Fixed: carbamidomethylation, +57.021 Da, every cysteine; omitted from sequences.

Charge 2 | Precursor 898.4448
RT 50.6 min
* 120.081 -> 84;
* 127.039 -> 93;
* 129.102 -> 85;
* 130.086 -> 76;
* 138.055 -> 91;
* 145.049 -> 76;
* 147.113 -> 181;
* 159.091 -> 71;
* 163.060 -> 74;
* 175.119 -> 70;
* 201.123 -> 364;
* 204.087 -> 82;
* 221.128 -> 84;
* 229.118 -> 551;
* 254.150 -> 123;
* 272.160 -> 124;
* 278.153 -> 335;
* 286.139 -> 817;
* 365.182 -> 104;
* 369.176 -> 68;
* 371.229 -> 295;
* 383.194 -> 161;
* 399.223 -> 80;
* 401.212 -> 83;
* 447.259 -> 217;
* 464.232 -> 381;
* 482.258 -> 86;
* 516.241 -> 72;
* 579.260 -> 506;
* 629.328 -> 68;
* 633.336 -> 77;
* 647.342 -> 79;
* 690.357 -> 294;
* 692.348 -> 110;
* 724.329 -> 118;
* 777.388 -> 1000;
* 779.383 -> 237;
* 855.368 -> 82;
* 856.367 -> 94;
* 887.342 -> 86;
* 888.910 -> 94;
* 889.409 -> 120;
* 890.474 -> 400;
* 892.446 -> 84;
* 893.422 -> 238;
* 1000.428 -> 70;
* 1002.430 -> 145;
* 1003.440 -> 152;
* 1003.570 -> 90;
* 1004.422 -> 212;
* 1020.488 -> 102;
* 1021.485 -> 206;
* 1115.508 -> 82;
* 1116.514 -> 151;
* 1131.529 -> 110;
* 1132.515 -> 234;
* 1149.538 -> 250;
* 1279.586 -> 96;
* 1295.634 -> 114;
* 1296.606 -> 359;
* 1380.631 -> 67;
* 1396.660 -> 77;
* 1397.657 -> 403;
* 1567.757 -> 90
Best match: VEGLTFQQNSLN[Deamidated]WMK
Reliability: 0.90
Alternative assignments: none
Theoretical neutral mass: 1794.8611 Da
Precursor mass error: +7.8 ppm
Intensity explained: 58%
Protein's organism: Homo sapiens
Order taken from the database: V1-E2
Identified fragments:
  120.081 immonium F
  129.102 y1-H2O
  130.086 y1-NH3
  147.113 y1
  159.091 immonium W
  201.123 a2
  229.118 b2
  254.150 int(GLT-H2O)
  272.160 int(GLT)
  278.153 y2
  286.139 b3
  371.229 a4
  399.223 b4
  464.232 y3
  482.258 b5-H2O
  579.260 y4
  629.328 b6-H2O
  647.342 b6
  692.348 y5
  779.383 y6
  893.422 y7
  1021.485 y8
  1131.529 y9-H2O
  1132.515 y9-NH3
  1149.538 y9
  1279.586 y10-NH3
  1296.606 y10
  1380.631 y11-NH3
  1397.657 y11
  1567.757 y13

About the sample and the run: Sample species: Homo sapiens. Proteolysis was carried out with trypsin. Dissociation method: HCD.